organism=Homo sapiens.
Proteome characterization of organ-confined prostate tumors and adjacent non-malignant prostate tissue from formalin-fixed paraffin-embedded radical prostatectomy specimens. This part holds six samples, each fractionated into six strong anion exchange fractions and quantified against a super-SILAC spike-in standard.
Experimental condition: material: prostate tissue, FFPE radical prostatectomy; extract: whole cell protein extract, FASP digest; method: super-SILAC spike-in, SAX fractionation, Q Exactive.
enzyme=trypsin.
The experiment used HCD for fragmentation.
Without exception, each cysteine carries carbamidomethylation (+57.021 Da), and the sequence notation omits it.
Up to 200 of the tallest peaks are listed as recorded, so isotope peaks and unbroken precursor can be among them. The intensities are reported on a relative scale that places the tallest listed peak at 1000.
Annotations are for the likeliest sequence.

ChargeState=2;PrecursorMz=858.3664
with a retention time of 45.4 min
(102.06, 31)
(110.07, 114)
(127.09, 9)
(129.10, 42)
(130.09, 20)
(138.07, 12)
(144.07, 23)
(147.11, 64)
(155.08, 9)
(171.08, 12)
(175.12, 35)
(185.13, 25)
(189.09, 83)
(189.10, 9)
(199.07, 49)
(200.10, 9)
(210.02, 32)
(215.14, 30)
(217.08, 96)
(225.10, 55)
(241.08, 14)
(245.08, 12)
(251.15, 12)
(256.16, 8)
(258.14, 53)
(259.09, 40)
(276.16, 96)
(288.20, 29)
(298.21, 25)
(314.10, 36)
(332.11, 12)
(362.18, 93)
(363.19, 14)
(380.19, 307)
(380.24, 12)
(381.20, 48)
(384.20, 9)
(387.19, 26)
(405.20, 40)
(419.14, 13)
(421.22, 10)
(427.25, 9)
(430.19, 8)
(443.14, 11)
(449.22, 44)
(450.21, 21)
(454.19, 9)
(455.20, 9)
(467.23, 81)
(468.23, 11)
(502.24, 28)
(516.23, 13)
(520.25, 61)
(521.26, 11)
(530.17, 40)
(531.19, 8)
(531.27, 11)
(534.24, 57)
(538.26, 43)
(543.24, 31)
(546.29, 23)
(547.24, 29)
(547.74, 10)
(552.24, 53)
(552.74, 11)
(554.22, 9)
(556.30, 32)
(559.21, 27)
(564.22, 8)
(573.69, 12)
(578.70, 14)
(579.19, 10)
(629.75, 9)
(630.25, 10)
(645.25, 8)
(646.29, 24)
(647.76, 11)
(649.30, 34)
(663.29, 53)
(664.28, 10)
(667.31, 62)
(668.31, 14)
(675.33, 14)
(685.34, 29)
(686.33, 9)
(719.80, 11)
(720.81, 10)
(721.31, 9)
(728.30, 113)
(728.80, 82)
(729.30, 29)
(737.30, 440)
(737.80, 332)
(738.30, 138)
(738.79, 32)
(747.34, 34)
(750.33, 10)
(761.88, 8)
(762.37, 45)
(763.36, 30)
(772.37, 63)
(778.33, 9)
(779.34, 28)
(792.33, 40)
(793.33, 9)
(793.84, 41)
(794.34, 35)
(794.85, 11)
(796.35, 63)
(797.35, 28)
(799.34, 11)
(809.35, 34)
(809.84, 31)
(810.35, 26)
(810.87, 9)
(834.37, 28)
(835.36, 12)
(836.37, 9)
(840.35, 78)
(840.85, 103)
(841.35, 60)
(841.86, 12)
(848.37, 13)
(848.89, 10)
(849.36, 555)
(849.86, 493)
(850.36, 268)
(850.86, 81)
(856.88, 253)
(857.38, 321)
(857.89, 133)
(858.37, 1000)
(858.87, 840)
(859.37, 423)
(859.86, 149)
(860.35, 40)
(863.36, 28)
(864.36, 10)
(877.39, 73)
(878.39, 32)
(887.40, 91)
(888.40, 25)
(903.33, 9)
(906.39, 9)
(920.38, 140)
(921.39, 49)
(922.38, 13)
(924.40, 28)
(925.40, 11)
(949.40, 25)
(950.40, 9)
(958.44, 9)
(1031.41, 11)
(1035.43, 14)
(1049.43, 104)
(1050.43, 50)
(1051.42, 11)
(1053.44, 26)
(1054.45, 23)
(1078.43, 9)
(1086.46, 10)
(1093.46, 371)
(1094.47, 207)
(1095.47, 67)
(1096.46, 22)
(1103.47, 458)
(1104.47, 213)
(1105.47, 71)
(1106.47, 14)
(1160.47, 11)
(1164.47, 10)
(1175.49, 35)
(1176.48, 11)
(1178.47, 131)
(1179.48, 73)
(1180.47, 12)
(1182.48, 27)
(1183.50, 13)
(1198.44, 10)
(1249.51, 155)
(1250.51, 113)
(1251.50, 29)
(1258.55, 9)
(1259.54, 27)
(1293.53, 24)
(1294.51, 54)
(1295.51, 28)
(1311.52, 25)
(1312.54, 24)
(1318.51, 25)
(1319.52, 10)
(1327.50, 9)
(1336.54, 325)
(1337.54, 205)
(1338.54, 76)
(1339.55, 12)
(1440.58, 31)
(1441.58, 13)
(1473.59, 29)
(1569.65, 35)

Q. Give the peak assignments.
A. {"147.11": "y1", "276.16": "y2", "405.20": "y3", "534.24": "y4", "663.29": "y5", "792.33": "y6", "863.36": "y7", "920.38": "y8", "1049.43": "y9", "1178.47": "y10", "1249.51": "y11", "1336.54": "y12", "1473.59": "y13", "737.30": "y13++", "793.84": "y14++", "380.19": "b3", "467.23": "b4", "538.26": "b5", "667.31": "b6", "796.35": "b7", "924.40": "b9", "1053.44": "b10", "1182.48": "b11", "1311.52": "b12", "1440.58": "b13", "129.10": "y1-H2O", "130.09": "y1-NH3", "258.14": "y2-H2O", "387.19": "y3-H2O", "516.23": "y4-H2O", "1031.41": "y9-H2O", "1160.47": "y10-H2O", "1318.51": "y12-H2O", "728.30": "y13-H2O++", "1569.65": "y14-NH3", "362.18": "b3-H2O", "449.22": "b4-H2O", "520.25": "b5-H2O", "649.30": "b6-H2O", "778.33": "b7-H2O", "835.36": "b8-H2O", "906.39": "b9-H2O", "1035.43": "b10-H2O", "1164.47": "b11-H2O", "1293.53": "b12-H2O", "102.06": "a1", "215.14": "a2", "849.36": "parent-H2O++", "858.37": "parent++", "225.10": "int. HS", "241.08": "int. EE-H2O", "251.15": "int. LH", "259.09": "int. EE", "110.07": "imm H", "363.19": "b3-H2O M+1", "381.20": "b3 M+1", "468.23": "b4 M+1", "668.31": "b6 M+1", "728.80": "y13-H2O++ M+1", "729.30": "y13-H2O++ M+2", "737.80": "y13++ M+1", "738.30": "y13++ M+2", "793.33": "y6 M+1", "794.34": "y14++ M+1", "797.35": "b7 M+1", "836.37": "b8-H2O M+1", "849.86": "parent-H2O++ M+1", "850.36": "parent-H2O++ M+2", "850.86": "parent-H2O++ M+3", "858.87": "parent++ M+1", "859.37": "parent++ M+2", "859.86": "parent++ M+3", "921.39": "y8 M+1", "925.40": "b9 M+1", "1050.43": "y9 M+1", "1051.42": "y9 M+2", "1054.45": "b10 M+1", "1179.48": "y10 M+1", "1180.47": "y10 M+2", "1250.51": "y11 M+1", "1251.50": "y11 M+2", "1319.52": "y12-H2O M+1", "1337.54": "y12 M+1", "1338.54": "y12 M+2", "1339.55": "y12 M+3", "1441.58": "b13 M+1"}

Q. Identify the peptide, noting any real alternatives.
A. ELHSAEEGAEEEEEK
Est. probability: 99%

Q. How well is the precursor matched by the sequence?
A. m/z calculated: 858.3658. Resulting error: +0.7 ppm.

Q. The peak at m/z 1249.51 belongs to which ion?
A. For m/z 1249.51, the assignment is y11: the last 11 residues (AEEGAEEEEEK), charge 1+.